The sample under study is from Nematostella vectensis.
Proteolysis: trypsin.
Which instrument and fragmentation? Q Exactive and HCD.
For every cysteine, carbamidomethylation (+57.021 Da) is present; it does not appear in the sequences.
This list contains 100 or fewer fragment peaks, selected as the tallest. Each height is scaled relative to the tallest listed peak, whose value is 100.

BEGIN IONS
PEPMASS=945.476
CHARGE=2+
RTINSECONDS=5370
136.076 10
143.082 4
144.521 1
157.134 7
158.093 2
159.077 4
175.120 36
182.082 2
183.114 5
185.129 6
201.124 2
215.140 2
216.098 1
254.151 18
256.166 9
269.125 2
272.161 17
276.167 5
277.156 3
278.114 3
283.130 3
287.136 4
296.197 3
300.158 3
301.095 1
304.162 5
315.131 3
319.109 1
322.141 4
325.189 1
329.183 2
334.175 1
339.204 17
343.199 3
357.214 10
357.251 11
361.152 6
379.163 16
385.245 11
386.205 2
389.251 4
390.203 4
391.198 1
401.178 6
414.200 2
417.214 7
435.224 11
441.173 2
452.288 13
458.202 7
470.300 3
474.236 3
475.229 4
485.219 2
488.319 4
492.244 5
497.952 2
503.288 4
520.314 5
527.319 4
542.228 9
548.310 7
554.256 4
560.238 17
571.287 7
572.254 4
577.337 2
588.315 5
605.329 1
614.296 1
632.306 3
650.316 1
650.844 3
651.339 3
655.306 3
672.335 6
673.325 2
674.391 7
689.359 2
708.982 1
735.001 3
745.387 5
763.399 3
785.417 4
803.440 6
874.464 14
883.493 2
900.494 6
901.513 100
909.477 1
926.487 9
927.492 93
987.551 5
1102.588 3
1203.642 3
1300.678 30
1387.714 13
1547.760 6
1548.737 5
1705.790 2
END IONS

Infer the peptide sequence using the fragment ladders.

For precursor m/z 945.476 and charge 2+: neutral mass 1888.937 Da.

Here is the y series, read from the C-terminus and starting from water plus a proton (19.018):
y1 175.120: +156.102 = R
y2 276.167: +101.047 = T
y3 389.251: +113.084 = L/I
y4 488.319: +99.068 = V
y ion 674.391: +186.072 = a gap consistent with W, or A + D, or E + G
y ion 803.440: +129.049 = E
y ion 874.464: +71.024 = A
y ion 987.551: +113.087 = L/I
y ion 1102.588: +115.037 = D
y ion 1203.642: +101.054 = T
y ion 1300.678: +97.036 = P
y ion 1387.714: +87.036 = S
y ion 1547.760: +160.046 = C(+57.02)
Step from the final y ion to the whole peptide (MH+): 342.18 = a gap consistent with R + W

b ladder, read from the N-terminal end, beginning with a proton (1.007):
b2 185.129: +184.122 = a gap consistent with A + L/I
b4 343.199: +158.070 = a gap consistent with A + S, or G + T

Reading, N- to C-terminus: [184.122][158.070]CSPTDLAE[186.072]VLTR (unresolved stretches are given as masses). Mass does not tell L from I, so L stands for either.

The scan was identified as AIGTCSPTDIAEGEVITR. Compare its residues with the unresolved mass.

Gap 184.122 -> AI (184.121)
Gap 158.070 -> GT (158.069)
Gap 186.072 -> GE (186.064)
Its calculated mass is 1888.920 Da, and the precursor gives 1888.937.

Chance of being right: 99%
Assignments: 175.120 is y1; 276.167 is y2; 389.251 is y3; 488.319 is y4; 674.391 is y6; 803.440 is y7; 874.464 is y8; 987.551 is y9; 1102.588 is y10; 1203.642 is y11; 1300.678 is y12; 650.844 is y12++; 1387.714 is y13; 1547.760 is y14; 1705.790 is y16; 185.129 is b2; 343.199 is b4; 158.093 is y1-NH3; 470.300 is y4-H2O; 785.417 is y7-H2O; 325.189 is b4-H2O; 485.219 is b5-H2O; 572.254 is b6-H2O; 157.134 is a2; 254.151 is int IGT-H2O; 272.161 is int IGT; 300.158 is int DIA; 301.095 is int GTC-H2O; 319.109 is int GTC